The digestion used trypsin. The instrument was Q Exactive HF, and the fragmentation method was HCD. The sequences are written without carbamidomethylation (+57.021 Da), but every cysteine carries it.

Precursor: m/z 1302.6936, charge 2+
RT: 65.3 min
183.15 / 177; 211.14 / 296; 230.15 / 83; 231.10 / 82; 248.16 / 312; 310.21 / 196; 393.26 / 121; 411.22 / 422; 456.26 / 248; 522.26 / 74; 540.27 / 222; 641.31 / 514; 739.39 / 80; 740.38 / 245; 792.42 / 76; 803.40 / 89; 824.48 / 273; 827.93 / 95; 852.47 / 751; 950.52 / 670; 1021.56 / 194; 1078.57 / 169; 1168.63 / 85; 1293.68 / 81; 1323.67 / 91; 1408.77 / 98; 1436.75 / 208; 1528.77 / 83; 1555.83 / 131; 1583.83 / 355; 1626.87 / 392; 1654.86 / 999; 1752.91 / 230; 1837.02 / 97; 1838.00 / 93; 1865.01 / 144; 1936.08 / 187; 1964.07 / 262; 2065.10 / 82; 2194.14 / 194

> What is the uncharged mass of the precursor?
It comes to 2603.373 Da, via (m/z − 1.00728) × 2.

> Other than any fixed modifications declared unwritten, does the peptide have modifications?
No, none to report.

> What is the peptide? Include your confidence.
AVERPWIPETGSLFAPLVTEYTK (prob. 0.99)

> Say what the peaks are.
183.15	int. IP-CO
211.14	int. IP
230.15	y2-H2O
231.10	int. ET
248.16	y2
310.21	int. PLV
411.22	y3
456.26	b4
522.26	y4-H2O
540.27	y4
641.31	y5
739.39	b6
740.38	y6
792.42	b14(2+)
824.48	a7
827.93	b15(2+)
852.47	b7
950.52	y8
1021.56	y9
1078.57	b9
1168.63	y10
1293.68	p-H2O(2+)
1323.67	b12
1408.77	a13
1436.75	b13
1555.83	a14
1583.83	b14
1626.87	a15
1654.86	b15
1752.91	y16
1865.01	b17
1936.08	a18
1964.07	b18
2065.10	b19
2194.14	b20